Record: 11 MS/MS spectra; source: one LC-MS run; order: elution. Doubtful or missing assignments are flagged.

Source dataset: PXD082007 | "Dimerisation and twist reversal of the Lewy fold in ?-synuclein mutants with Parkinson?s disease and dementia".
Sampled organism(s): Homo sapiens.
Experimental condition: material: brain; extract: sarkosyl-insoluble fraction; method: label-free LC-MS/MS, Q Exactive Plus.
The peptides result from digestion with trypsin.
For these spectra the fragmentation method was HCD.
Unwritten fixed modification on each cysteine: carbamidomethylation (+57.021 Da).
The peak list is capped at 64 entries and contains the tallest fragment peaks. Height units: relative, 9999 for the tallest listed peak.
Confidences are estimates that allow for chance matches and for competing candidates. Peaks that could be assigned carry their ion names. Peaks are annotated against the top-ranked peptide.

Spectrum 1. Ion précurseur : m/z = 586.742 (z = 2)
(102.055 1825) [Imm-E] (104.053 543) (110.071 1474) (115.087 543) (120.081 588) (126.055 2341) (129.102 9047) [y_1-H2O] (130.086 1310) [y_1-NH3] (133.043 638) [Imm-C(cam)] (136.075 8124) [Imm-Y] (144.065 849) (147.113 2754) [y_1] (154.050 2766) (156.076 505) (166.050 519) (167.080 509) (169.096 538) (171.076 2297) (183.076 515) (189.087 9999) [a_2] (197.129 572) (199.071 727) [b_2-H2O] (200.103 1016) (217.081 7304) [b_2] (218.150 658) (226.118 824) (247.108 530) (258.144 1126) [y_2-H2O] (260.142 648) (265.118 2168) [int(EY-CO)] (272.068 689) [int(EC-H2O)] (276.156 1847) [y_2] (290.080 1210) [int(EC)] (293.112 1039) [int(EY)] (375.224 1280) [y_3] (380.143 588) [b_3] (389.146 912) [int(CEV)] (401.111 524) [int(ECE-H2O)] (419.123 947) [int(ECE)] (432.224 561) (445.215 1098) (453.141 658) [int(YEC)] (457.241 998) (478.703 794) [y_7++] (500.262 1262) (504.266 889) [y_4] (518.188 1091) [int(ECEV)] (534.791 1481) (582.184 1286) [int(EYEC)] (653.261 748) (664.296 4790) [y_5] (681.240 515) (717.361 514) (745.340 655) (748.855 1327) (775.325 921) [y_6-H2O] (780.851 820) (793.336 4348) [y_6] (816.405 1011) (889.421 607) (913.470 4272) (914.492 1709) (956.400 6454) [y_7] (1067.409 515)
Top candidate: SEYECEVEK
Match probability: 0.99

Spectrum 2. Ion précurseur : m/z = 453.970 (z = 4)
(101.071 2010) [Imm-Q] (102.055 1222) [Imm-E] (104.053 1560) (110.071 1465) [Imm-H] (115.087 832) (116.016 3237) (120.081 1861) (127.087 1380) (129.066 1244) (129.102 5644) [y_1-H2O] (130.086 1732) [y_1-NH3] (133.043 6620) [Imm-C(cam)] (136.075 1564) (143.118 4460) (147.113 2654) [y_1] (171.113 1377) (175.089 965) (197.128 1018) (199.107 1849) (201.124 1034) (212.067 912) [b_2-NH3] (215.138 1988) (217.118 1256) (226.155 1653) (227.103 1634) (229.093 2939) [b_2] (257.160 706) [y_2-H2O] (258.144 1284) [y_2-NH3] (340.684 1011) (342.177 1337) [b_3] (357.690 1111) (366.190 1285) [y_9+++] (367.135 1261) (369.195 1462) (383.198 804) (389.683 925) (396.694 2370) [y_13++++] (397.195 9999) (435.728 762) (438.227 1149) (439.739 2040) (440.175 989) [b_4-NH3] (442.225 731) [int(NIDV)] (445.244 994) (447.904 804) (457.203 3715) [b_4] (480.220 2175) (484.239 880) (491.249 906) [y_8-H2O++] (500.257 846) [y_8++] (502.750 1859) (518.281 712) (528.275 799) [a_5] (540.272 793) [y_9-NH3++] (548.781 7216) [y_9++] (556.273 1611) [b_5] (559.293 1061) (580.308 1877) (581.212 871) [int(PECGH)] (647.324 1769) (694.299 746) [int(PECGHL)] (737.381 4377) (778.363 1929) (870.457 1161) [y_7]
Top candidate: NNIDVCPECGHLKQK via the M+1 peak
Match probability: 0.99

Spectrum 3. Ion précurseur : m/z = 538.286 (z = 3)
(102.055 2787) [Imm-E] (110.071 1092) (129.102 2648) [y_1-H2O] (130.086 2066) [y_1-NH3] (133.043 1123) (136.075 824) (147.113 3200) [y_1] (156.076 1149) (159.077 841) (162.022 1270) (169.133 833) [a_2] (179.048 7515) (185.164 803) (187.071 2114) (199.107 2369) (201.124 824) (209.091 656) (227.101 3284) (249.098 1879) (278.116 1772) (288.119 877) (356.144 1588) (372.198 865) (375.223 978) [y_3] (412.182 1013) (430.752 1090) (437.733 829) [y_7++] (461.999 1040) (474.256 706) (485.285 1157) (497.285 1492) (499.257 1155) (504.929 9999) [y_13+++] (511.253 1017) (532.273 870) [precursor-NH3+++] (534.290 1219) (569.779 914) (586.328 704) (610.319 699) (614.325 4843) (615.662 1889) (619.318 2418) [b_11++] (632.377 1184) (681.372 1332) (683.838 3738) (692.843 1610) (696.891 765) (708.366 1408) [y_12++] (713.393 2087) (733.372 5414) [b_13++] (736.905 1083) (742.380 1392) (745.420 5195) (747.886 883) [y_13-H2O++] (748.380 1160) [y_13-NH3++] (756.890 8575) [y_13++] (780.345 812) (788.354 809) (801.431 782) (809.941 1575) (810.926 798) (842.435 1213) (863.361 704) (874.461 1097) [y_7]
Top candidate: VPQRAGEVERDLDK via the M+1 peak
Match probability: 0.80

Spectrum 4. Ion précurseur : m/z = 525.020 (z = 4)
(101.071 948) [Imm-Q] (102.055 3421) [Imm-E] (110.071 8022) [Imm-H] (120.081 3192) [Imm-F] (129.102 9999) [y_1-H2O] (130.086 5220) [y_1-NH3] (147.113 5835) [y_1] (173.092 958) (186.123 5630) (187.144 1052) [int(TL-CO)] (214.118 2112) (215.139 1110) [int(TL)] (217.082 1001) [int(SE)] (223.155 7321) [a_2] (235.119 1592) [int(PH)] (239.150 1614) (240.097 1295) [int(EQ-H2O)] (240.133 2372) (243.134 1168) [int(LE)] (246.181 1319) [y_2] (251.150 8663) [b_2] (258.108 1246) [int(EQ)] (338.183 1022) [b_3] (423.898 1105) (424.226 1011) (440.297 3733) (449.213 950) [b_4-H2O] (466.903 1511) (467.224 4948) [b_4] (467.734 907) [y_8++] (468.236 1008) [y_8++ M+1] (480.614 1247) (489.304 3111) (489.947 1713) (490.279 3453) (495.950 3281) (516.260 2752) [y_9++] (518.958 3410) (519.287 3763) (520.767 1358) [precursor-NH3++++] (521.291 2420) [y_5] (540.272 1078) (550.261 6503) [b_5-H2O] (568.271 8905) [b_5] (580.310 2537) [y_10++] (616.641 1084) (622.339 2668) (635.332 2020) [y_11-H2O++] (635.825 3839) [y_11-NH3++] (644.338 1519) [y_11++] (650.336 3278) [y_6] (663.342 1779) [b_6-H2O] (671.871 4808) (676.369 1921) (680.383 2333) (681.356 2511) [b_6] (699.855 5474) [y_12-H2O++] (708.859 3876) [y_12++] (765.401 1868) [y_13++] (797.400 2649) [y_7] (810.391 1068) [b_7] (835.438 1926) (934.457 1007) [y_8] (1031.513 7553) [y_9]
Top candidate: HISETLEQKPHFESSTVK
Match probability: 0.99

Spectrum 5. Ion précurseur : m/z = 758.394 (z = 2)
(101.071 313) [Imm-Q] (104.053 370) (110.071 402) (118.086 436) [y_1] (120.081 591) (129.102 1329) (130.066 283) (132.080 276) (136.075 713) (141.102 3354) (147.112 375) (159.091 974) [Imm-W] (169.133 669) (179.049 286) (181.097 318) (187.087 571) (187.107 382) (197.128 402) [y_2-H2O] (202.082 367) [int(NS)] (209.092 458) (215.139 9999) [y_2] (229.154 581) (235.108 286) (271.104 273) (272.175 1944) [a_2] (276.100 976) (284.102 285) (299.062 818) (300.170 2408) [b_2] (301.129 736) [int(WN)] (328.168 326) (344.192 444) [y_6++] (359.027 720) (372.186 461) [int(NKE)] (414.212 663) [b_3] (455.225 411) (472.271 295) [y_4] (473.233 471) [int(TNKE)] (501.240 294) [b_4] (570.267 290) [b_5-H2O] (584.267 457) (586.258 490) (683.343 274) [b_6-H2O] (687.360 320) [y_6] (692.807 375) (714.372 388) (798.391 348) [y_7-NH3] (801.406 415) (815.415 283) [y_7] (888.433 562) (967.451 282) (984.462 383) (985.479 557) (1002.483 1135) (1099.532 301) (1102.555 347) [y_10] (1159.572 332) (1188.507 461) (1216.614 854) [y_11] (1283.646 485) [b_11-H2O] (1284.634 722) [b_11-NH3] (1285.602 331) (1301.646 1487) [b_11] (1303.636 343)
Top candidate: IWNSSLQTNKEPV
Match probability: 0.99

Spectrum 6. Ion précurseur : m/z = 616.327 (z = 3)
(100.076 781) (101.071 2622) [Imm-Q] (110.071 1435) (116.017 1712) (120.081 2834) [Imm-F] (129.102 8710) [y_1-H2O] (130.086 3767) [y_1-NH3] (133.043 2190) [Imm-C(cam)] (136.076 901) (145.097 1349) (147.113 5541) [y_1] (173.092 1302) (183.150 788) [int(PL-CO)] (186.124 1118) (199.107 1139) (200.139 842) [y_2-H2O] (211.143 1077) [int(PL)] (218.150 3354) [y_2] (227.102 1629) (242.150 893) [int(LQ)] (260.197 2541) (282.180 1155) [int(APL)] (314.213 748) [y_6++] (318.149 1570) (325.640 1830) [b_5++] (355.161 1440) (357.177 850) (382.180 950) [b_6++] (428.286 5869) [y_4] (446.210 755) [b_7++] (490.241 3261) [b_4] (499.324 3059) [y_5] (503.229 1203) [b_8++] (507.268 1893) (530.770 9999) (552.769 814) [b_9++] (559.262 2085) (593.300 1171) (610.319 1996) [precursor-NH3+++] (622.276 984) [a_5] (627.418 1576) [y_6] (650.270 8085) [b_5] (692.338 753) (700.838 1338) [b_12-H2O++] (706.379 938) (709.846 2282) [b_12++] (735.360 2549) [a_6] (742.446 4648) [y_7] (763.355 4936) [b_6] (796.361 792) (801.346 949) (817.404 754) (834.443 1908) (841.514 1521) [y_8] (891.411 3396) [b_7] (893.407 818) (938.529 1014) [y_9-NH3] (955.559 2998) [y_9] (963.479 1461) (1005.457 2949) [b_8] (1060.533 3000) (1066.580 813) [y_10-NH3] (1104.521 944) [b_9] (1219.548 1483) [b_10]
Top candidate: REGFCLQNVDKAPLAK via the M+1 peak
Match probability: 0.99

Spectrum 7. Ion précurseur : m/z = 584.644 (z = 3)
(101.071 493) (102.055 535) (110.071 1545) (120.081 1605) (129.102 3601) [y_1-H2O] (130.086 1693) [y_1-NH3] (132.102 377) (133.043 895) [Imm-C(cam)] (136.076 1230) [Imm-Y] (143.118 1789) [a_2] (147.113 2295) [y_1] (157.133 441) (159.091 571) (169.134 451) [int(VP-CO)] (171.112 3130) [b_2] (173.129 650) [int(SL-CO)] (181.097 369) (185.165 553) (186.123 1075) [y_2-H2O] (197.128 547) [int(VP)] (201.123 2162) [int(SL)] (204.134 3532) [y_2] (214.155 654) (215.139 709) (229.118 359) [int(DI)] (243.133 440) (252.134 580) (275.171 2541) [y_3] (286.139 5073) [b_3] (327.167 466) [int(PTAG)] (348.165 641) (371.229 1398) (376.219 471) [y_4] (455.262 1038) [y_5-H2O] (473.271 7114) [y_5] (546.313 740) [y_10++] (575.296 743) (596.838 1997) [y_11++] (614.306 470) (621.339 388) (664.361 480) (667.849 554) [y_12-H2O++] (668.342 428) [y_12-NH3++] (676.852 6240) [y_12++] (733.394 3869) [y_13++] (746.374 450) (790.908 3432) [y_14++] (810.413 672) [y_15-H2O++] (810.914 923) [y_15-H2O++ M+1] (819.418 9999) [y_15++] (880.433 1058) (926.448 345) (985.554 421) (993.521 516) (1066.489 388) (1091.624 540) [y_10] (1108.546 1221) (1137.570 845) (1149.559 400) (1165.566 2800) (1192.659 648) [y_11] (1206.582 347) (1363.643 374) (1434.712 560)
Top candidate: LGDICTSLRYVPTAGK via the M+1 peak
Match probability: 0.99

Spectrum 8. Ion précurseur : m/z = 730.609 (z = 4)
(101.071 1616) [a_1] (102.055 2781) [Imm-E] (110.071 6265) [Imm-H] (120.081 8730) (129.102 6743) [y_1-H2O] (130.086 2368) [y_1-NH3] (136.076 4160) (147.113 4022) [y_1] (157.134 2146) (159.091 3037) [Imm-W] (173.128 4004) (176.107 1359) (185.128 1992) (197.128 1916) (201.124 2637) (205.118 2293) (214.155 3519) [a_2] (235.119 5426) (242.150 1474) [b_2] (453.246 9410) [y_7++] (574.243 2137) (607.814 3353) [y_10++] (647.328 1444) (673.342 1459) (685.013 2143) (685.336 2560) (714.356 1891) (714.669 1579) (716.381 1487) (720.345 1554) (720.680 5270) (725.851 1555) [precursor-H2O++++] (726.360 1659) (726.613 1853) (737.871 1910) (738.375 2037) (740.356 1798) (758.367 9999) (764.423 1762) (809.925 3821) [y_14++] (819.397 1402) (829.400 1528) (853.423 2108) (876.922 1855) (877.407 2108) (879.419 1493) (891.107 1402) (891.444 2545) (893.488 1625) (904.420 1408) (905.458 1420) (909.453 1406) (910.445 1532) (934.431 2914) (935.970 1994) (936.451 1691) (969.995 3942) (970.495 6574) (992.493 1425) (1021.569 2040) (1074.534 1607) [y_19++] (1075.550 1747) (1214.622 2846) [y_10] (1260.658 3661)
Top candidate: QLSWNAANATQDPGHLPPDVRETLCK via the M+1 peak
Match probability: 0.80
Next best: QLSWN[Deamidated]AANATQDPGHLPPDVRETLCK (prob. 0.10)

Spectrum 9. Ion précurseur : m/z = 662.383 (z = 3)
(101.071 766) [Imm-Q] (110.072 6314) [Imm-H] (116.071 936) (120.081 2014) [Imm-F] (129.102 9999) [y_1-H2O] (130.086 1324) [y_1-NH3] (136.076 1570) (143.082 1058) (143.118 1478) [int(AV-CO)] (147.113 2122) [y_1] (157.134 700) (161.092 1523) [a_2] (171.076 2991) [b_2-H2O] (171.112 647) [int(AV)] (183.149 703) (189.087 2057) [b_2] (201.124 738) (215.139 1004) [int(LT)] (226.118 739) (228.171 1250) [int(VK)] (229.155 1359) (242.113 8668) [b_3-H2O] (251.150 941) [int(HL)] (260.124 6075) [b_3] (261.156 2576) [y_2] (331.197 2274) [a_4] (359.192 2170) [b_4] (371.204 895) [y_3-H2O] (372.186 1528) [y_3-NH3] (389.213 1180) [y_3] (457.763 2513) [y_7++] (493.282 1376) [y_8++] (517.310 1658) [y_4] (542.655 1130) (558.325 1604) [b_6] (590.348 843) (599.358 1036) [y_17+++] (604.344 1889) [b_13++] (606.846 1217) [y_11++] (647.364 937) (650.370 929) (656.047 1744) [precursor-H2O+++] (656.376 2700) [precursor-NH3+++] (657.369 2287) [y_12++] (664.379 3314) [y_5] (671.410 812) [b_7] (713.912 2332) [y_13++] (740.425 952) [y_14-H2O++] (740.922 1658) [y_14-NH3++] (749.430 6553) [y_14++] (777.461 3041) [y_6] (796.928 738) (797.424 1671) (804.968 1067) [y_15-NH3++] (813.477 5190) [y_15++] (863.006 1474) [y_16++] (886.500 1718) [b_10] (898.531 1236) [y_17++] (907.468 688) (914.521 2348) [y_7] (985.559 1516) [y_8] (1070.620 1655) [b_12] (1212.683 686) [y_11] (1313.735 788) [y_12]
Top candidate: STAVKALTGGIAHLFKQNK via the M+1 peak
Match probability: 0.99

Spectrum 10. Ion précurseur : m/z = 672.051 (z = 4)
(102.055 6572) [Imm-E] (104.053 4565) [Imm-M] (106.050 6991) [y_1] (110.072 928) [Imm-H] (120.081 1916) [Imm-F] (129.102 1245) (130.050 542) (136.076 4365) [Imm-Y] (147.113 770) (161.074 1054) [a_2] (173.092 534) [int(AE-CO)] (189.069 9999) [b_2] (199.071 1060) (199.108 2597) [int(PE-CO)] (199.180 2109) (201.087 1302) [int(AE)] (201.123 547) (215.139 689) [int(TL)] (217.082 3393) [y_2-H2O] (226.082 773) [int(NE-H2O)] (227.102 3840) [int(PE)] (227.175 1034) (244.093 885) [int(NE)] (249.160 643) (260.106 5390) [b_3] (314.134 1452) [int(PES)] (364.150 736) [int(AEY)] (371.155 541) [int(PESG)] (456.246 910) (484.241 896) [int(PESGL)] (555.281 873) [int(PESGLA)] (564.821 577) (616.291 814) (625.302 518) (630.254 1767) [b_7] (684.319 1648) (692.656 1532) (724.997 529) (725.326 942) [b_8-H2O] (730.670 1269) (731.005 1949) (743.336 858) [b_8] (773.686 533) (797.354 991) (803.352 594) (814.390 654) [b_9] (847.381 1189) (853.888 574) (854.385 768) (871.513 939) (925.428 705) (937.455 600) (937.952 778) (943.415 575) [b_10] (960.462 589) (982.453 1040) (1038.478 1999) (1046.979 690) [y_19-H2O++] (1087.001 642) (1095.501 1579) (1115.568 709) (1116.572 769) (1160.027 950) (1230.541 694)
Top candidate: MGAPESGLAEYLFDKHTLGDSDNES via the M+2 peak
Match probability: 0.90

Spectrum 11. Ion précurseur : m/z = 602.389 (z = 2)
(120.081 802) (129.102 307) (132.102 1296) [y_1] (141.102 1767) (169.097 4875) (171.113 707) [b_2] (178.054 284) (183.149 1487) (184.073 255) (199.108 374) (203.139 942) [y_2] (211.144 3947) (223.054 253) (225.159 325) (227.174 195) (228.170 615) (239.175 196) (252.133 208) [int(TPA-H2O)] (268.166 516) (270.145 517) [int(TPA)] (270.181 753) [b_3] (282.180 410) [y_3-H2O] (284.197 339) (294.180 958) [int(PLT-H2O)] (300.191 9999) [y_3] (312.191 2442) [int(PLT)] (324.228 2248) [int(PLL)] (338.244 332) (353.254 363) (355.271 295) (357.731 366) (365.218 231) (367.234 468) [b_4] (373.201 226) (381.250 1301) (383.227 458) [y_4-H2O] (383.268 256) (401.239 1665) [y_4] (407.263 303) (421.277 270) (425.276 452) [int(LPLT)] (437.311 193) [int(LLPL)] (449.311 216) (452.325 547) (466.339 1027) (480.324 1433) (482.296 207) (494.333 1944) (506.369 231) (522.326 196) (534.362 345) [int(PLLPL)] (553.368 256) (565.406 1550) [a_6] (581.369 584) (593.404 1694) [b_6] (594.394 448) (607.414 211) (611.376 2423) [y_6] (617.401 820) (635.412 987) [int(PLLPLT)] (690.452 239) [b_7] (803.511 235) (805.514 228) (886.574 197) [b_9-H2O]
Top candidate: LGVPLLPLTPAI
Match probability: 0.99